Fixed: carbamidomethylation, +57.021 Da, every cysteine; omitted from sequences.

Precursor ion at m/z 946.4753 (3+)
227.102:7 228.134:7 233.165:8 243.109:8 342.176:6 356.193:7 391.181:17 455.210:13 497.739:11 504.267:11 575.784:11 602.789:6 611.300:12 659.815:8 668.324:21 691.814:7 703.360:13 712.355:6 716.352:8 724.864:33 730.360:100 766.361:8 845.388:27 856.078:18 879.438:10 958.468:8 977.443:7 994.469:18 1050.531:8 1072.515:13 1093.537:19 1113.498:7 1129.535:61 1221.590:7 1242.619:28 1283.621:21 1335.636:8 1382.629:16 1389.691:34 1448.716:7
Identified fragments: 730.360 [y6], 1129.535 [y10], 1389.691 [y12], 724.864 [b14^2+], 1242.619 [y11], 845.388 [y7], 668.324 [b13^2+], 1093.537 [b10], 994.469 [b9], 391.181 [y3], 455.210 [internal LDPE], 1072.515 [y9], 611.300 [b12^2+], 575.784 [b11^2+], 497.739 [b9^2+], 504.267 [y4], 879.438 [b8], 243.109 [internal GAN], 659.815 [b13-17^2+], 716.352 [b14-17^2+], 958.468 [y8], 1335.636 [b13], 766.361 [b7], 227.102 [internal PE], 977.443 [b9-17], 1221.590 [b12], 356.193 [internal GANI], 1448.716 [b14], 228.134 [internal NL], 342.176 [internal VGAN], 602.789 [b12-17^2+], 712.355 [y6-18]
Call: (carb)-ASAHNKNLDVGANIFIGNLDPEIDEK
Estimated confidence: almost certain, 99%
Lower-ranked matches: none
Molecular formula: C122H193N35O43; Calculated mass: 2836.3992 Da; Error: +1.7 ppm; Share of listed intensity explained: 85%; Species: Homo sapiens; Precursor neutral mass: 2836.404 Da; Stretches of unproven order: A1-N7, P21-E22, D24-K26

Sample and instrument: Sampled organism(s): Homo sapiens. Recorded for this sample: strain: LoVo. Protease used: trypsin. Note that fragmentation was by HCD.